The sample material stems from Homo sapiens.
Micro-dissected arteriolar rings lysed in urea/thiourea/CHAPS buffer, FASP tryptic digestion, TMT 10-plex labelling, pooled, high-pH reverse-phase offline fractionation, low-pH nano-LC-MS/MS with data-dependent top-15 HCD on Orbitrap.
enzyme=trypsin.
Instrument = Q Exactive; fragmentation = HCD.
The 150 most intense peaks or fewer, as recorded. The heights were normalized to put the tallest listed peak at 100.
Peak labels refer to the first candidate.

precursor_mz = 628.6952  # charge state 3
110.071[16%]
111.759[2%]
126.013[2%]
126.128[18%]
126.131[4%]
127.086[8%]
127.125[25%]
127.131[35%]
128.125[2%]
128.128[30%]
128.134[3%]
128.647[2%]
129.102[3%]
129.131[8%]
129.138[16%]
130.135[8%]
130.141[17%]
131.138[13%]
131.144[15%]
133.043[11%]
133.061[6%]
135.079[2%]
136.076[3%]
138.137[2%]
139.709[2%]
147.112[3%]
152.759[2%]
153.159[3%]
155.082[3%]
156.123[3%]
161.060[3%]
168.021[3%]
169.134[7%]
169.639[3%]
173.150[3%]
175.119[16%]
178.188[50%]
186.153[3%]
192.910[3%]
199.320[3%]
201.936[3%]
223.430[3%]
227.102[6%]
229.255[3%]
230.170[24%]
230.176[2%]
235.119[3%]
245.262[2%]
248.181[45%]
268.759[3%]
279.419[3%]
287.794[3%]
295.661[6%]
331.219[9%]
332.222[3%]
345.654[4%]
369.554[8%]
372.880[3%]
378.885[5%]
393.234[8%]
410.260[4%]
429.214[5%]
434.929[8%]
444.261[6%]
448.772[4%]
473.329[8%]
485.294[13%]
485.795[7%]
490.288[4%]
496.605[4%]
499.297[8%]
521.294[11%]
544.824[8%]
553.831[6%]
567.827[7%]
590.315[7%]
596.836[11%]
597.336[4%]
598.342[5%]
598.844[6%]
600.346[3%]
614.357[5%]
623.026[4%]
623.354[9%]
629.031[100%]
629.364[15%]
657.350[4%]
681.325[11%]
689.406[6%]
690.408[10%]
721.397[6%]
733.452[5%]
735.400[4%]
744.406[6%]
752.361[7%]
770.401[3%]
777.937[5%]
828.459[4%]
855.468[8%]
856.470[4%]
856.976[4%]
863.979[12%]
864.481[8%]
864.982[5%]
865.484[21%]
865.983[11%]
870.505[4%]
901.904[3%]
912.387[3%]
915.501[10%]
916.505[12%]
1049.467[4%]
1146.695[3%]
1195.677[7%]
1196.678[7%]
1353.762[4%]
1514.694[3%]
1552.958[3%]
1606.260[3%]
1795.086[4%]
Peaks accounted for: 175.119 y1 +R, 733.452 y4 +SNK(tmt), 870.505 y5 +H, 485.294 y6²⁺ +V, 1195.677 y8 +PE, 598.342 y8²⁺, 331.219 b1 +(tmt)-T, 689.406 b5, 915.501 b7 +PE, 623.026 prec-NH3³⁺, 110.071 imm. H, 230.170 cleaved tag, 126.128 reporter ion, 126.131 reporter ion, 127.125 reporter ion, 127.131 reporter ion, 128.125 reporter ion, 128.128 reporter ion, 128.134 reporter ion, 129.131 reporter ion, 129.138 reporter ion, 130.135 reporter ion, 130.141 reporter ion, 131.138 reporter ion, 131.144 reporter ion, 332.222 b1 iso1, 485.795 y6²⁺ iso1, 598.844 y8²⁺ iso1, 916.505 b7 iso1, 1196.678 y8 iso1
Match: (tmt)-TLSGTPEVHSNK(tmt)R - 99%
Mods: a TMT 6/10/11-plex tag on the N-terminus and a TMT 6/10/11-plex tag on K12
Formula: C75[13C]8H140N22[15N]2O25
Cleavages seen: 6 of 12
Protein: Collagen alpha-3(VI) chain (COL6A3, P12111)
Position in protein: 626-638
Organism: Homo sapiens
Observed mass: 1883.064 Da
Order not shown by the fragments: L2-T5, P6-E7, S10-K12